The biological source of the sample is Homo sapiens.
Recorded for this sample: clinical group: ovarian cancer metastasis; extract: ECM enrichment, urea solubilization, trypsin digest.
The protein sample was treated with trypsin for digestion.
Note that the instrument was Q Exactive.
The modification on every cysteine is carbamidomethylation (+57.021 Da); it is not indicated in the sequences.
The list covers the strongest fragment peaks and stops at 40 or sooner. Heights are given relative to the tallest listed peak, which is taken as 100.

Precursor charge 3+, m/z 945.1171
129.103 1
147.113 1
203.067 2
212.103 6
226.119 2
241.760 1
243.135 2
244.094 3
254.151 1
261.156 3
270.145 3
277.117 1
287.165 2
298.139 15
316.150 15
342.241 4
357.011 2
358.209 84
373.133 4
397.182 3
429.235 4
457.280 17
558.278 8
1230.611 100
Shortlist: {"DSLLEVNEESTVSEAGPNQTFEVPNK": "highly likely, 90%"}
Modifications: none
Molecular formula: C120H189N31O48
Precursor mass error: -0.2 ppm
Matched intensity: 96%
Backbone bonds with an ion: 9 of 25
Protein: Gamma-interferon-inducible protein 16 (IFI16, Q16666)
Position in protein: 268-293
Termini: one end was not made by the enzyme
Identified fragments: 129.10 (y1-H2O), 147.11 (y1), 203.07 (b2), 212.10 (PN internal), 226.12 (AGP internal), 243.14 (LE internal), 244.09 (NE internal), 261.16 (y2), 277.12 (FE internal), 298.14 (b3-H2O), 316.15 (b3), 358.21 (y3), 373.13 (NEE internal), 397.18 (GPNQ internal), 429.24 (b4), 457.28 (y4), 558.28 (b5), 1230.61 (y11)